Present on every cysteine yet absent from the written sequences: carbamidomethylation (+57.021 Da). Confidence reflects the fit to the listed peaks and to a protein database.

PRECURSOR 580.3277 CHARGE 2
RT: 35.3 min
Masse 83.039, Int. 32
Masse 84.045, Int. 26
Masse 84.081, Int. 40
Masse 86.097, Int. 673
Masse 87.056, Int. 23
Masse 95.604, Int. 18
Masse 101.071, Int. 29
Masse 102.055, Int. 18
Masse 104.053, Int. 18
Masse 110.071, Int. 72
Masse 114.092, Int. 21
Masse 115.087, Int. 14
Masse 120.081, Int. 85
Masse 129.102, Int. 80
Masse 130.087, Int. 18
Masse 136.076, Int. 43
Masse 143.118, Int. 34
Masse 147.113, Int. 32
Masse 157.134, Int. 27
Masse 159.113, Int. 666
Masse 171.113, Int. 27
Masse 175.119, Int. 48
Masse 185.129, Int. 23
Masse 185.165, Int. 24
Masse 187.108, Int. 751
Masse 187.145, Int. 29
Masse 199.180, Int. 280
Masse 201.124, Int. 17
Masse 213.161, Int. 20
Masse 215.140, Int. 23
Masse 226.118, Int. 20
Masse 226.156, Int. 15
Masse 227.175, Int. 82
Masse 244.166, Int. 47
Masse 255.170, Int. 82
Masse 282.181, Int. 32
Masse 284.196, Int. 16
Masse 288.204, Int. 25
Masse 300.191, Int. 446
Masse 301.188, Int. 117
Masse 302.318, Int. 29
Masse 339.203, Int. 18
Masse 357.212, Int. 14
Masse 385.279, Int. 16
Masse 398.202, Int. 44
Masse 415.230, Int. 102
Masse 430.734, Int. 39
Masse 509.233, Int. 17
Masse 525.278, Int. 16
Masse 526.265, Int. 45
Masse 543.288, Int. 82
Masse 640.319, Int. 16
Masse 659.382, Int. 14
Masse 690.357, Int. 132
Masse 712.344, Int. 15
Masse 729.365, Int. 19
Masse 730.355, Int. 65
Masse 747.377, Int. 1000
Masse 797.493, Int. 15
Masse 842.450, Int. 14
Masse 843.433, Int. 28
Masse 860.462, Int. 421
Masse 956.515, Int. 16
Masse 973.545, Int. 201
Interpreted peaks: 147.113 y1; 244.166 y2; 301.188 y3; 415.230 y4; 543.288 y5; 690.357 y6; 747.377 y7; 860.462 y8; 430.734 y8^2; 973.545 y9; 187.108 b2; 300.191 b3; 129.102 y1-H2O; 130.087 y1-NH3; 226.156 y2-H2O; 398.202 y4-NH3; 526.265 y5-NH3; 730.355 y7-NH3; 843.433 y8-NH3; 956.515 y9-NH3; 282.181 b3-H2O; 159.113 a2; 143.118 int LG-CO; 171.113 int LG; 185.165 int VL-CO; 199.180 int LL-CO; 213.161 int VL; 227.175 int LL; 284.196 int LLG; 84.045 immonium Q-NH3; 84.081 immonium K-NH3; 86.097 immonium L/I; 87.056 immonium N; 101.071 immonium Q; 120.081 immonium F
Proposed peptide: SVLLGFQNGPK (very strong, 99%)
Elemental formula: C53H86N14O15; Monoisotopic mass: 1158.6397 Da; Error: +1.0 ppm; Matched intensity: 89%; Backbone bonds with an ion: 9 of 10; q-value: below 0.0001; Source protein: Pyrophosphate--fructose 6-phosphate 1-phosphotransferase (QR46_3734, A0A132NQE0); Location: 101-111

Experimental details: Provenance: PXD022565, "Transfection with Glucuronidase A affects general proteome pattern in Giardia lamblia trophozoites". Derived from Giardia duodenalis assemblage B. The sample: strain: WBC6; material: trophozoites; genotype: wild type (untransfected); medium: modified TYI-S-33. Digestion protease: trypsin. The instrument in this experiment was Q Exactive HF; ions were fragmented by HCD.